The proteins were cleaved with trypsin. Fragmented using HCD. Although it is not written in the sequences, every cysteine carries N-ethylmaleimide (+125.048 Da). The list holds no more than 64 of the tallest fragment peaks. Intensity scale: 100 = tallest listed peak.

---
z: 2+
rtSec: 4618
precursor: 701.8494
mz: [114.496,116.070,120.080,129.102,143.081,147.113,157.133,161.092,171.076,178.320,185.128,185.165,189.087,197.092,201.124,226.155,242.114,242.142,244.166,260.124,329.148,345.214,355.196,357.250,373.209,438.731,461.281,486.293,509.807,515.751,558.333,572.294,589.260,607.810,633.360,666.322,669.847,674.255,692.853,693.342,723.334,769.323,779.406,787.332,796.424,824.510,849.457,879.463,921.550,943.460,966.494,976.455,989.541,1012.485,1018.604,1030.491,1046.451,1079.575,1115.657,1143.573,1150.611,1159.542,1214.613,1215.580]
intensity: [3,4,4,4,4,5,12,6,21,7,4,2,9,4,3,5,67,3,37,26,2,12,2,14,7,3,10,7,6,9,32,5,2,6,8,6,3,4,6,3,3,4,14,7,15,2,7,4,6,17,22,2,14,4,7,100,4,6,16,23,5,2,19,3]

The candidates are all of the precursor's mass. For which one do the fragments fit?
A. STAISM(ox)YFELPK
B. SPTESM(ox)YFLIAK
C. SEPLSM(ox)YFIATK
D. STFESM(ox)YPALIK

A fits best.

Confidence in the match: 0.99
What each peak is: 120.080: F immonium, 129.102: y1-H2O, 147.113: y1, 157.133: int(AI-CO), 161.092: a2, 171.076: b2-H2O, 185.128: int(AI), 189.087: b2, 201.124: int(IS), 226.155: y2-H2O, 242.114: b3-H2O, 244.166: y2, 260.124: b3, 345.214: a4, 355.196: b4-H2O, 357.250: y3, 373.209: b4, 486.293: y4, 515.751: y8(2+), 572.294: y9(2+), 589.260: b6-H2O, 607.810: y10(2+), 633.360: y5, 669.847: precursor-CH4SO(2+), 693.342: precursor-NH3(2+), 796.424: y6, 879.463: y7-CH4SO, 943.460: y7, 966.494: y8-CH4SO, 1012.485: y8-H2O, 1030.491: y8, 1046.451: b9, 1079.575: y9-CH4SO, 1143.573: y9, 1150.611: y10-CH4SO, 1159.542: b10, 1214.613: y10